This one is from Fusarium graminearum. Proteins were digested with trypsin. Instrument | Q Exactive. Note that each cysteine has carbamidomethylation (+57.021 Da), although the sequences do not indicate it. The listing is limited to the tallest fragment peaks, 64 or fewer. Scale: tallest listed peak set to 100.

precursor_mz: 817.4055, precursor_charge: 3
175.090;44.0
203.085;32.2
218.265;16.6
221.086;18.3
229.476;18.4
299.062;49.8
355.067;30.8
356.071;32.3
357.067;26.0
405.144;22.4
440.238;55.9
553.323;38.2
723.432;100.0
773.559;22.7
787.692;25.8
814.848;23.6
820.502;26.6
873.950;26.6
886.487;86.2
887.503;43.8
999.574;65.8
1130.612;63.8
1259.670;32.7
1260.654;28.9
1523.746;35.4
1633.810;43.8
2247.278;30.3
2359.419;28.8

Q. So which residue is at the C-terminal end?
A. R (arginine).

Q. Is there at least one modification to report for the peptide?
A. No, there is none to report.

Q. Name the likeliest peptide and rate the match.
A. MASDLSVIESSAEMLYGLIHQR
Chance of being right: 99%
Other candidates: n/a

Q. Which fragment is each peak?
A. y3 440.238 | y4 553.323 | y6 723.432 | y7 886.487 | y8 999.574 | y9 1130.612 | y10 1259.670 | y14 1633.810 | y15++ 873.950 | b2 203.085 | b4 405.144 | a2 175.090

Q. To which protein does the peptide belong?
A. Casein kinase II subunit beta (FUG_LOCUS517, A0A2H3G8I3, Gibberella zeae), residues 95 to 116.

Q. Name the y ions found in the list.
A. y3, y4, y6, y7, y8, y9, y10, y14 and y15.

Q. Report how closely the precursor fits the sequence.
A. The m/z calculates to 817.4067, so the error is -1.4 ppm.